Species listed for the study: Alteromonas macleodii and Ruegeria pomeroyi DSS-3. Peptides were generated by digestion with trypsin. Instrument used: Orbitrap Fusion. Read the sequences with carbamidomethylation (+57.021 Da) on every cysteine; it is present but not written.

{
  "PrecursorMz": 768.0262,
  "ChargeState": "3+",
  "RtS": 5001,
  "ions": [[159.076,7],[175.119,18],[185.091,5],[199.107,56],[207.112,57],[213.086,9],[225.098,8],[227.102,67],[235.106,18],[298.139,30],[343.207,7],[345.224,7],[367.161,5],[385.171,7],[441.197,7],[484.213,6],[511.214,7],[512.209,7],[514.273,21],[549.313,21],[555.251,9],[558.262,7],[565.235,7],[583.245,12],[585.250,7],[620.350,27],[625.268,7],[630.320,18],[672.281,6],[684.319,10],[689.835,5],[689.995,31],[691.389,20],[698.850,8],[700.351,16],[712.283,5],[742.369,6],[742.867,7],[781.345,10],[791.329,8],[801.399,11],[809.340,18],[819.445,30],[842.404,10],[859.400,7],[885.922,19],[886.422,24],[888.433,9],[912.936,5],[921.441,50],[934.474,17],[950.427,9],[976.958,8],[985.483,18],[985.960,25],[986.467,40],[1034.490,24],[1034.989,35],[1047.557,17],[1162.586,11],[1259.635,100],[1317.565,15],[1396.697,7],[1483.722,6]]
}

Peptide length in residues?
Length: 22 residues.

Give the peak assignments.
159.08 int AS, 175.12 y1, 185.09 int PD-CO, 199.11 int PE-CO, 207.11 a2, 213.09 int PD, 225.10 int SH, 227.10 int PE, 235.11 b2, 298.14 int APE, 345.22 y3, 385.17 int PEAS, 441.20 int PDLD, 549.31 y5, 585.25 int PEASAE, 620.35 y6, 630.32 y12²⁺, 690.00 y20³⁺, 691.39 y7, 698.85 y13²⁺, 742.37 y14²⁺, 742.87 y14²⁺ M+1, 819.45 y8, 842.40 y16²⁺, 885.92 y17²⁺, 886.42 y17²⁺ M+1, 912.94 y18-NH3²⁺, 921.44 y18²⁺, 934.47 y9, 976.96 y19-H2O²⁺, 985.96 y19²⁺, 986.47 y19²⁺ M+1, 1034.49 y20²⁺, 1034.99 y20²⁺ M+1, 1047.56 y10, 1162.59 y11, 1259.64 y12, 1396.70 y13, 1483.72 y14

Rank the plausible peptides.
YAPEASAESHPDLDQAAGFAVR (0.99)